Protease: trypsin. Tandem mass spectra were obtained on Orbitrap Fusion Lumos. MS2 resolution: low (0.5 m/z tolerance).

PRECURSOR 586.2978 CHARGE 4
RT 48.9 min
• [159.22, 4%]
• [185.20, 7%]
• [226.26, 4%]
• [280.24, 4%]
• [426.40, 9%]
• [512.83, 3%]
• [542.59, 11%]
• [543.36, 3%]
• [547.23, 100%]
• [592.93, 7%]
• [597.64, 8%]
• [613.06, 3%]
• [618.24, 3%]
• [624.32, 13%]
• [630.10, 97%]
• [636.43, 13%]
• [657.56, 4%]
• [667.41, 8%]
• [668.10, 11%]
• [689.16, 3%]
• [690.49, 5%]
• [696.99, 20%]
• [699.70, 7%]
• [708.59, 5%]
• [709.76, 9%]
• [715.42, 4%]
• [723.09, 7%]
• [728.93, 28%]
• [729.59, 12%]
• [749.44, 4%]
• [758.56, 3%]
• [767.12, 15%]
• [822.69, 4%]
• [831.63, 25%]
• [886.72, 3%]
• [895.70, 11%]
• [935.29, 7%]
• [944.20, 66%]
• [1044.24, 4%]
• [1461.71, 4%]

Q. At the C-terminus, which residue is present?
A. Arginine, R.

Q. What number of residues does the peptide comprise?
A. A total of 20 residues.

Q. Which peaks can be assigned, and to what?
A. b2 at 159.22, y3 at 426.40, y8^2 at 512.83, y9^2 at 592.93, y14^3 at 597.64, y15^3 at 630.10, y10^2 at 636.43, y16^3 at 667.41, y11^2 at 709.76, y18^3 at 728.93, y12^2 or b14^2 at 767.12, y13^2 at 831.63, y14^2 at 895.70, y15^2 at 944.20, y17^2 at 1044.24

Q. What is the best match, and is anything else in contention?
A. SAPSIPKENFSC(cam)LTRLDHNR
ID confidence: 99%

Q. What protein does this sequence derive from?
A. Malate dehydrogenase (MDH1, A0A6J0UFW8), residues 143 to 162.